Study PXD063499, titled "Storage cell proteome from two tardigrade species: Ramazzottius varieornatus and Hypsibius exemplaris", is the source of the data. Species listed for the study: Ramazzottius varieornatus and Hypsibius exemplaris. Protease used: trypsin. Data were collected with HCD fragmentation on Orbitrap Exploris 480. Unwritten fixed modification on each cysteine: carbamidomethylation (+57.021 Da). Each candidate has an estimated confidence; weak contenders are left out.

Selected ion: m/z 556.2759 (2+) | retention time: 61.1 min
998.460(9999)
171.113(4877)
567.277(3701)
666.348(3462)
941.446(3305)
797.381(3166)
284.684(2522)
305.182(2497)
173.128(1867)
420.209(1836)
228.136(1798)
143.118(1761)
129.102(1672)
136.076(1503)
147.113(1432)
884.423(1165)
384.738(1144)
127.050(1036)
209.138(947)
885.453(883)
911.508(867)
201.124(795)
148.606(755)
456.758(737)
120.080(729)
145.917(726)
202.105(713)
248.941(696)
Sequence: LGGSMVFDSAK, confident
Molecular formula: C48H78N12O16S | Error: -0.6 ppm | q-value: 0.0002 | Protein match: Uncharacterized protein (RvY_13921-1, A0A1D1VPJ9) | Residues: 168-178 | Organism: Ramazzottius varieornatus
Matched peaks: 147.113 y(1); 305.182 y(3); 420.209 y(4); 567.277 y(5); 666.348 y(6); 797.381 y(7); 884.423 y(8); 941.446 y(9); 998.460 y(10); 171.113 b(2); 228.136 b(3); 129.102 y(1)-H2O; 201.124 y(2)-NH3; 143.118 a(2); 120.080 imm. F